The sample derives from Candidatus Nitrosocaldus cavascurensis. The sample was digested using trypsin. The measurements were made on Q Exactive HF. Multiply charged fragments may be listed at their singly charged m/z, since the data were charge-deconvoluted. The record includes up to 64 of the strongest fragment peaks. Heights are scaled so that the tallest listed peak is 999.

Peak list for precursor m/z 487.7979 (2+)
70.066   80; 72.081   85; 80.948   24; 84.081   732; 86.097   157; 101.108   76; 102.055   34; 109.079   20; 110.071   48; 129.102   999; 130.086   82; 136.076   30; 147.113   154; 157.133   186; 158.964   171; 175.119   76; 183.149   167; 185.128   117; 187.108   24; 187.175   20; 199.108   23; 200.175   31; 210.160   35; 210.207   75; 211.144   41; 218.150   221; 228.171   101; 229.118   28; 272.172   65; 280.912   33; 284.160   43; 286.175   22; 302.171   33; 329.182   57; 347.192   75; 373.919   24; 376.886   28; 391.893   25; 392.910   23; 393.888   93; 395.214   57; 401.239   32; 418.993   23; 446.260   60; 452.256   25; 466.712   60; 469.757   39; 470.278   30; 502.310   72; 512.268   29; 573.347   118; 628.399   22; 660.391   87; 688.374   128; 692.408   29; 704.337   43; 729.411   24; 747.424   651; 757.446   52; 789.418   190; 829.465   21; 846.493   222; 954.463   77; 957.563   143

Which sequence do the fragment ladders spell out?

The precursor ion at m/z 487.7979 carries charge 2+, so its neutral mass is 973.581 Da.

y series, reading in from the C-terminus, initial value water plus a proton (19.018):
y1 147.113: +128.095 = K
y2 218.150: +71.037 = A
y3 347.192: +129.042 = E
y4 446.260: +99.068 = V
y6 660.391: +214.131 = a gap that may be L/I + T (this step gives no order)
y7 747.424: +87.033 = S
y8 846.493: +99.069 = V
Going from the last y ion to the whole peptide (MH+): 128.10 = K

Stepping through the b ions from the N-terminus, beginning from a proton (1.007):
b2 228.171: +227.164 = a gap that may be K + V (this step gives no order)
b? 628.399: +400.228 = an unread stretch
b? 757.446: +129.047 = E
The last b ion falls 199.13 short of MH+ minus water, which corresponds to a gap that may be A + K (this step gives no order)

Combined: KVS[214.131]VEAK. These steps give only the mass of each gap.

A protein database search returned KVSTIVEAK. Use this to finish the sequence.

Gap 214.131 -> TI (214.132)
Whole peptide: calculated 973.581 Da, measured 973.581.

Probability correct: 99%
Matched peaks: 129.102 (y1-18); 84.081 (imm(K-17)); 747.424 (y7); 846.493 (y8); 218.150 (y2); 86.097 (imm(L/I)); 147.113 (y1); 228.171 (b2); 660.391 (y6); 72.081 (imm(V)); 130.086 (y1-17); 101.108 (a1); 347.192 (y3); 446.260 (y4); 329.182 (y3-18); 757.446 (b7); 284.160 (int STI-18); 211.144 (b2-17); 210.160 (b2-18); 102.055 (imm(E)); 302.171 (int STI); 401.239 (int VSTI); 200.175 (a2); 729.411 (y7-18); 628.399 (b6); 829.465 (y8-17)